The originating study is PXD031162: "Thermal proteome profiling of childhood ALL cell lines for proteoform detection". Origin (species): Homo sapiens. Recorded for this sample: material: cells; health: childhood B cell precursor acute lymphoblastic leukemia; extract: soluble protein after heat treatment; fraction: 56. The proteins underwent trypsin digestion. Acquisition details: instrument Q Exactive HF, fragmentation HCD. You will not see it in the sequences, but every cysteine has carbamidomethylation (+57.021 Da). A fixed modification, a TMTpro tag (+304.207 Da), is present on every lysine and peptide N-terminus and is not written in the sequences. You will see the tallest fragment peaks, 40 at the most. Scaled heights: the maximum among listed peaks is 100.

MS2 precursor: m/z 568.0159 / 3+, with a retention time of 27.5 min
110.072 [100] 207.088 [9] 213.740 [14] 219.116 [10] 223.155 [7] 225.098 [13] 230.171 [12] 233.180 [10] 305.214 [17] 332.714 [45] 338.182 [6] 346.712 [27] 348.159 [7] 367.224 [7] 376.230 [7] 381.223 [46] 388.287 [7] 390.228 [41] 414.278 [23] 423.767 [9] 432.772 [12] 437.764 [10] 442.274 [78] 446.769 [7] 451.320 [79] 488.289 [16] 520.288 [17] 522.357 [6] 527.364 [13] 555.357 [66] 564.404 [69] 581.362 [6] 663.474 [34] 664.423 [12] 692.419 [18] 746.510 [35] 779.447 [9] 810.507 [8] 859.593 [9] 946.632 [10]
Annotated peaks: 451.320 [y1 +K] | 564.404 [y2 +L] | 663.474 [y3 +V] | 810.507 [y4 +M[Oxidation]] | 442.274 [b1 +H] | 555.357 [b2 +L] | 692.419 [b3 +H] | 346.712 [b3^2] | 779.447 [b4 +S] | 390.228 [b4^2] | 446.769 [b5^2 +I] | 520.288 [b6^2 +M[Oxidation]] | 746.510 [y4-CH4SO] | 859.593 [y5-CH4SO] | 946.632 [y6-CH4SO] | 381.223 [b4-H2O^2] | 437.764 [b5-H2O^2] | 414.278 [a1] | 527.364 [a2] | 664.423 [a3] | 207.088 [HS-H2O internal] | 225.098 [HS internal] | 338.182 [LHS internal] | 348.159 [SIM[Oxidation] internal] | 110.072 [imm H] | 305.214 [tag ion]
Call: HLHSIM[Oxidation]VLK (99%)
Theoretical neutral mass: 1701.0257 Da | Error: +0.1 ppm | Observed mass: 1701.026 Da | Order not shown by the fragments: none